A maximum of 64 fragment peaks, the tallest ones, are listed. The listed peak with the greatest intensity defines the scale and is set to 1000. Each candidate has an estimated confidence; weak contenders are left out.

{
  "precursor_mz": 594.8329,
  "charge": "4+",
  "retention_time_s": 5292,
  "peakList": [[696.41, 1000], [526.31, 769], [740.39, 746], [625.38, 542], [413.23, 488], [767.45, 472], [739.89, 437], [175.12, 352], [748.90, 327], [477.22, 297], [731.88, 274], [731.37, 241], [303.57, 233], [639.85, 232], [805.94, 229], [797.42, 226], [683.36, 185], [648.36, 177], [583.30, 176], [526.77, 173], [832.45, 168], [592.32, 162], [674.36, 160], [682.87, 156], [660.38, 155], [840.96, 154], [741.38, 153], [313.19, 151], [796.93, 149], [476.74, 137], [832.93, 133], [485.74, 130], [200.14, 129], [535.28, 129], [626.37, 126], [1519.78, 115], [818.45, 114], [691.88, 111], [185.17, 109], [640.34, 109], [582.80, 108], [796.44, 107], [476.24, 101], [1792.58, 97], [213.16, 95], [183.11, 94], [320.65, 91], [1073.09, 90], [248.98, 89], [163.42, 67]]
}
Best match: QVEHPELHVLLSNLAAVLTHR
Conf.: firm, 99%
PTMs: none
Formula: C106H174N32O30
Mass error: -2.0 ppm
Bond coverage: 11 of 20
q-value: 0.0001
Species: Bos taurus
Residues the ladder does not order: Q1-H8, T19-H20
Fragment ions: y1+ at 175.12, internal VL-CO at 185.17, a2+ at 200.14, internal VL at 213.16, y5++ at 313.19, y3+ at 413.23, b8-H2O++ at 476.74, b8-NH3++ at 477.22, b8++ at 485.74, y4+ at 526.31, b9-NH3++ at 526.77, b9++ at 535.28, b10-NH3++ at 583.30, y5+ at 625.38, b11-NH3++ at 639.85, b11++ at 648.36, b12-H2O++ at 682.87, b12-NH3++ at 683.36, b12++ at 691.88, y6+ at 696.41, b13-H2O++ at 739.89, b13-NH3++ at 740.39, b13++ at 748.90, y7+ at 767.45, b14-H2O++ at 796.44, b14-NH3++ at 796.93, b14-NH3++ isotope at 797.42, b15-NH3++ at 832.45, b15++ at 840.96

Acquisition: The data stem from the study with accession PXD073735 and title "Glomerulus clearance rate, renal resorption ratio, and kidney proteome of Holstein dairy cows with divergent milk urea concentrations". Sample from Bos taurus. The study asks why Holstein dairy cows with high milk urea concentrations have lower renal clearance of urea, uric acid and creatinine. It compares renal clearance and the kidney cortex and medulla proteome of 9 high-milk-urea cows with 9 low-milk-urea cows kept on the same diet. Experimental condition: strain: German Holstein; material: kidney cortex and medulla; medium: total mixed ration, 15% crude protein. Protein digestion was performed with trypsin. Acquisition instrument: Q Exactive HF.